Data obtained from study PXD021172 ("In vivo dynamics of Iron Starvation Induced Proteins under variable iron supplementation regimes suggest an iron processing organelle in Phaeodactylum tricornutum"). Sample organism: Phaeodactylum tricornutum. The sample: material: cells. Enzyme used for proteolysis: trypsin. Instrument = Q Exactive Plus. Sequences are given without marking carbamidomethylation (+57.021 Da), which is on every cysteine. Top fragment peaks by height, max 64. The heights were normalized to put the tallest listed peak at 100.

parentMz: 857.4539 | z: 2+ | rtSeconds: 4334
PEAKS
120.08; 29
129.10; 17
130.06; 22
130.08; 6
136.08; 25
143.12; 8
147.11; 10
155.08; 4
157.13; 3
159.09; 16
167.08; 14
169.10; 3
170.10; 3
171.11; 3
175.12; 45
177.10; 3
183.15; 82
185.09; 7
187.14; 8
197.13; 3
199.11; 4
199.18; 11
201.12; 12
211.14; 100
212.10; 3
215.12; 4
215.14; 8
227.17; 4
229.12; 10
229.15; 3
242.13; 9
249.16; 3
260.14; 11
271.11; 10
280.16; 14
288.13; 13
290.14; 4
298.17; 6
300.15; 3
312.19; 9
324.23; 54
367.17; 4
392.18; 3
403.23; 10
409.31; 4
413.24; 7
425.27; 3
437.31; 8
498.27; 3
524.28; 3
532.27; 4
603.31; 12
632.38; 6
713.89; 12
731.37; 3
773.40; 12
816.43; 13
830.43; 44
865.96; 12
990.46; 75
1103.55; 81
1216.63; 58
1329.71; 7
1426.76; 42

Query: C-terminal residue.
R (arginine).

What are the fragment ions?
175.12 y1
290.14 y2
403.23 y3
532.27 y4
603.31 y5
773.40 y7
830.43 y8
990.46 y9
1103.55 y10
1216.63 y11
1329.71 y12
1426.76 y13
713.89 y13++
288.13 b2
498.27 b4
367.17 b3-H2O
260.14 a2
143.12 int GL-CO
171.11 int GL
183.15 int PI-CO
199.11 int TP
199.18 int II-CO
201.12 int ID-CO
211.14 int PI
227.17 int II
229.12 int ID
312.19 int TPI
324.23 int PII
425.27 int TPII
437.31 int PIIL
159.09 immonium W

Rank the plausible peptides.
WTPIILCGGLAEIDR
Confidence: firm
Competing matches: none close